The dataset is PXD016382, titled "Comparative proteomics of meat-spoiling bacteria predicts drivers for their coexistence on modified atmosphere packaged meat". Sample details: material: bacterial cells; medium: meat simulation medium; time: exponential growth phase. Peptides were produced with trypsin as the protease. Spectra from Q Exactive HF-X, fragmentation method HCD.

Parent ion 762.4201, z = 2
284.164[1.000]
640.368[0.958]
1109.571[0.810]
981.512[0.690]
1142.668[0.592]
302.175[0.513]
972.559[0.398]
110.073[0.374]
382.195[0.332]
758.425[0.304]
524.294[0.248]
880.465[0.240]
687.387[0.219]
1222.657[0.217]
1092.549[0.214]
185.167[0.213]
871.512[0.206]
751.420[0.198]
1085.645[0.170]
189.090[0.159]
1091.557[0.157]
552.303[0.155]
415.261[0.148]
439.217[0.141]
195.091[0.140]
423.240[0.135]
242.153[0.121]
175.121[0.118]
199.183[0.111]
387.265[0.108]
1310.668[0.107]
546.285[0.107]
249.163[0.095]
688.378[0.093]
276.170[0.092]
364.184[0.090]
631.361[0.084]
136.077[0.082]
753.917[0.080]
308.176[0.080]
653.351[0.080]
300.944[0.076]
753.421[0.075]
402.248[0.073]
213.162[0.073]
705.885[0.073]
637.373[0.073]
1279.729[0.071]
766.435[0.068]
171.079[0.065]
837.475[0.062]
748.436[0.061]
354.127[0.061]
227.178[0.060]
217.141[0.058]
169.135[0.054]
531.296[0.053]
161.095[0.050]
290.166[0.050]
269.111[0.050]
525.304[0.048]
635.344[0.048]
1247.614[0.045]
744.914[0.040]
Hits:
  STLIQTENLTFTR, probability 0.99
Mods: none | Monoisotopic mass: 1522.7991 Da | Precursor mass error: +17.4 ppm | Share of listed intensity explained: 48% | Bond coverage: 11 of 12 | Residues the ladder does not order: S1-T2
Labelled peaks: 161.095 (a2), 171.079 (b2-18), 175.121 (y1), 189.090 (b2), 199.183 (internal LI-28), 227.178 (internal LI), 242.153 (internal IQ), 276.170 (y2), 284.164 (b3-18), 302.175 (b3), 387.265 (a4), 415.261 (b4), 423.240 (y3), 524.294 (y4), 525.304 (b5-18), 546.285 (y9-18(2+)), 637.373 (y5), 751.420 (y6), 880.465 (y7), 981.512 (y8), 1091.557 (y9-18), 1092.549 (y9-17), 1109.571 (y9), 1222.657 (y10)
Apparently also in the isolation window: LMHGLTLAGVELNR, 2+, precursor 762.43. Ions: 382.195 (b3), 402.248 (y3), 439.217 (b4), 531.296 (y4), 552.303 (b5), 653.351 (b6), 687.387 (y6), 758.425 (y7), 766.435 (b7), 837.475 (b8), 871.512 (y8), 972.559 (y9), 1085.645 (y10), 1142.668 (y11), 1279.729 (y12)